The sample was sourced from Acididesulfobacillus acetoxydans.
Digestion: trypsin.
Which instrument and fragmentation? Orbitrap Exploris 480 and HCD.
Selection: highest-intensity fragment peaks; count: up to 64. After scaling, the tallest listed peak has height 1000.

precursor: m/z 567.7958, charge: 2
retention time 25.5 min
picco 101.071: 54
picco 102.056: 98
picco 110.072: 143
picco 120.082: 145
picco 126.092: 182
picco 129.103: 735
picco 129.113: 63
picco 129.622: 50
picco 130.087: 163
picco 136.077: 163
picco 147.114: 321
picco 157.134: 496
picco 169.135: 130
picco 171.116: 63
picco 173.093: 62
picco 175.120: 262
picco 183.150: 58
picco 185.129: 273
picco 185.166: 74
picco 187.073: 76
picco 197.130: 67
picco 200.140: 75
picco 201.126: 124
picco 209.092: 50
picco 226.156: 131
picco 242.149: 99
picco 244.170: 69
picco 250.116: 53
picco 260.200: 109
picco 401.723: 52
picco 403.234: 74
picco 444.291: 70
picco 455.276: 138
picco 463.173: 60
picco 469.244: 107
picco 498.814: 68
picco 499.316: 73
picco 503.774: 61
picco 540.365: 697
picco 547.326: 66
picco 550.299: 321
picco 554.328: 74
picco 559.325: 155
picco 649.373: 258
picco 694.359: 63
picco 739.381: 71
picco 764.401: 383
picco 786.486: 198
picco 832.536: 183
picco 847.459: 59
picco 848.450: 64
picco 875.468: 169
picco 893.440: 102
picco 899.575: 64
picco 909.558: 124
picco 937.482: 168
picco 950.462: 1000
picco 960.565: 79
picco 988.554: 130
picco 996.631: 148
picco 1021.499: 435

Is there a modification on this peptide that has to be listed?
None to report.

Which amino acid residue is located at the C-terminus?
Arginine, written R.

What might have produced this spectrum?
LAGEDVFLDR
Confidence in the match: high, 99%

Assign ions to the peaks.
immonium E at 102.056 | immonium F at 120.082 | immonium R at 129.113 | a2 at 157.134 | y1 at 175.120 | b2 at 185.129 | b3 at 242.149 | y3 at 403.234 | y4 at 550.299 | y5 at 649.373 | y6 at 764.401 | y7 at 893.440 | y8 at 950.462 | y9 at 1021.499

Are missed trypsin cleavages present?
Missed sites: 0.

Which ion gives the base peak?
You are looking at y8 at m/z 950.462, which corresponds to the last 8 residues (GEDVFLDR), charge 1+.

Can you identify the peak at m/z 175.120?
The peak at m/z 175.120 is y1: the last residue (R), charge 1+.

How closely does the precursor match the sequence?
m/z (calc) = 567.7931; error = +4.7 ppm.